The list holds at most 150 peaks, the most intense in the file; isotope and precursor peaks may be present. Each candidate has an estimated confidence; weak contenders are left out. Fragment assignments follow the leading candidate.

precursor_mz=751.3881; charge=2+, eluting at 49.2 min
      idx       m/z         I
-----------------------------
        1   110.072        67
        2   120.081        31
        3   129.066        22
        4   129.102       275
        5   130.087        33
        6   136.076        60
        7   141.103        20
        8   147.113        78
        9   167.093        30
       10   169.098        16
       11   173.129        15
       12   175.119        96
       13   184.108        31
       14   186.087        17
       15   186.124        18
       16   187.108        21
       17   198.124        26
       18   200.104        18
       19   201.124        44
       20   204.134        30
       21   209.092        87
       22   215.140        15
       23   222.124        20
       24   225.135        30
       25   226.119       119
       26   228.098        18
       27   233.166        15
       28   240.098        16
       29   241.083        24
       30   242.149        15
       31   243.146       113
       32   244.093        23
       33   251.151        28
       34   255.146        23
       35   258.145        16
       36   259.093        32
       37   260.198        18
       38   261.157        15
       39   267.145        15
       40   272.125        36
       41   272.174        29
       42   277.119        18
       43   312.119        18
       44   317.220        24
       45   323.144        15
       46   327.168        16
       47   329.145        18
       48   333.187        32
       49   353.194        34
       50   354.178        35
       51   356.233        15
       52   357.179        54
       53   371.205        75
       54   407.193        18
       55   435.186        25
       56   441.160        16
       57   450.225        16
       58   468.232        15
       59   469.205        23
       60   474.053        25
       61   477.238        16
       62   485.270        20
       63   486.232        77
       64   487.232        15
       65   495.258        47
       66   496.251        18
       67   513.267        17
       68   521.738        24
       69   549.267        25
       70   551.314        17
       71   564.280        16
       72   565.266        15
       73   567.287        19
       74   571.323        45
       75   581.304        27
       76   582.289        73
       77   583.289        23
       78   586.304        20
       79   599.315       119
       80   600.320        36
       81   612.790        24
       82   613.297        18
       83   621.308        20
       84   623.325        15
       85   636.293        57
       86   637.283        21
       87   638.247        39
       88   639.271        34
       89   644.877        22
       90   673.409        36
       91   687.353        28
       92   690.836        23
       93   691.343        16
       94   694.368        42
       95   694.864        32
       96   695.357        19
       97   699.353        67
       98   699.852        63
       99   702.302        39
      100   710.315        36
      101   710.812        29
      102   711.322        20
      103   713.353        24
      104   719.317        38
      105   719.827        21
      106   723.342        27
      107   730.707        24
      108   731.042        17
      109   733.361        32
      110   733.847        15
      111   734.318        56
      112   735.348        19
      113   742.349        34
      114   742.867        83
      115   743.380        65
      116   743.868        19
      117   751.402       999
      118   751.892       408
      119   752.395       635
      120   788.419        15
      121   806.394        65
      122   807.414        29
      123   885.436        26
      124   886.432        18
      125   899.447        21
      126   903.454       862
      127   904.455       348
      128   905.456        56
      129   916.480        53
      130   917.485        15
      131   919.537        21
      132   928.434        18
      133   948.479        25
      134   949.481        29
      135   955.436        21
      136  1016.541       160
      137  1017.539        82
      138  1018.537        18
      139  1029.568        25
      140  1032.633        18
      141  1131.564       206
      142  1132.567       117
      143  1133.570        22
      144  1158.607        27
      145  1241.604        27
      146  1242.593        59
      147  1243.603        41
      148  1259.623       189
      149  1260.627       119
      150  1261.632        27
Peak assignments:
y(1) +R 175.119
y(3) +SA 333.187
y(5) +SE 549.267
y(6) +S 636.293
y(8) +GL 806.394
y(9) +P 903.454
y(10) +L 1016.541
y(11) +D 1131.564
y(12) +Q 1259.623
y(13)++ +K 694.368
b(2) +NK 243.146
b(3) +Q 371.205
b(4) +D 486.232
b(5) +L 599.315
y(9)-H2O 885.436
y(12)-H2O 1241.604
y(12)-NH3 1242.593
y(12)-H2O++ 621.308
b(2)-H2O 225.135
b(2)-NH3 226.119
b(3)-H2O 353.194
b(3)-NH3 354.178
b(4)-NH3 469.205
b(5)-H2O 581.304
b(5)-NH3 582.289
a(5) 571.323
p-NH3++ 742.867
int(LS-CO) 173.129
int(LS) 201.124
int(QD) 244.093
int(GLS) 258.145
int(QDL) 357.179
int(KQDL) 485.270
b(4) 13C 487.232
b(5)-NH3 13C 583.289
b(5) 13C 600.320
y(13)++ 13C 694.864
y(9)-H2O 13C 886.432
y(9) 13C 904.455
y(9) 13C2 905.456
y(10) 13C 1017.539
y(10) 13C2 1018.537
y(11) 13C 1132.567
y(11) 13C2 1133.570
y(12)-NH3 13C 1243.603
y(12) 13C 1260.627
y(12) 13C2 1261.632
Assignment: NKQDLPGLSSESAR (very strong)
Backbone bonds with an ion: 10 of 13 | Neutral mass: 1500.762 Da | Residues the ladder does not order: G7-L8, S10-E11, S12-A13

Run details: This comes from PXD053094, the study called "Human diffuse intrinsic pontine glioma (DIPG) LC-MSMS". The biological material was derived from Homo sapiens. Experimental condition: material: anti-Flag immunoprecipitate from whole-cell lysate; extract: Flag affinity pull-down, SDS-PAGE gel bands. Cleaved with trypsin. Precursors were fragmented using HCD; instrument: Q Exactive HF.